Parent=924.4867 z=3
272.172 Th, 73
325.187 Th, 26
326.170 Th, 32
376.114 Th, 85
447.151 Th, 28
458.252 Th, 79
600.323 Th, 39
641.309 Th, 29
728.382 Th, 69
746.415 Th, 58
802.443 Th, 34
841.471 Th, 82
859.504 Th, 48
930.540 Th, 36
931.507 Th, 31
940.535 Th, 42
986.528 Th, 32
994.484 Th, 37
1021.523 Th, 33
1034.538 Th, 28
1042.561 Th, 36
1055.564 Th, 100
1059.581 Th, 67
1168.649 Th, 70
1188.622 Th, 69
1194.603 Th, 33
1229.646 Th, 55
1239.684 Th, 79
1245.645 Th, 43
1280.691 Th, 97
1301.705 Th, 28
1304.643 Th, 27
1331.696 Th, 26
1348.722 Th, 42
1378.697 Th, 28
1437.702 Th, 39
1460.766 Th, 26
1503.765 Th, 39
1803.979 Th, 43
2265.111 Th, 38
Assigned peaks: 1055.564 -> y9+ | 841.471 -> y7+ | 1239.684 -> y11+ | 458.252 -> y3+ | 272.172 -> y2+ | 1168.649 -> y10+ | 728.382 -> y6+ | 940.535 -> y8+ | 600.323 -> y5+ | 1304.643 -> b13+
Putative peptide: LVGSVQYASAEQAGK(+43.01)ALDVLQAAWPR
Confidence: 40%

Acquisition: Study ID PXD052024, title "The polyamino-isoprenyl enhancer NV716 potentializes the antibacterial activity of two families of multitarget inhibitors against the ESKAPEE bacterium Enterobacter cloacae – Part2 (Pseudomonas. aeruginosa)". In terms of species, the sample is from Pseudomonas aeruginosa BWHPSA046. The sample: strain: PAO1; material: total cell lysate; extract: streptavidin enrichment of desthiobiotin-clicked proteins. The digesting enzyme was trypsin. Instrument = Q Exactive Plus. Multiply charged fragments may be listed at their singly charged m/z, since the data were charge-deconvoluted.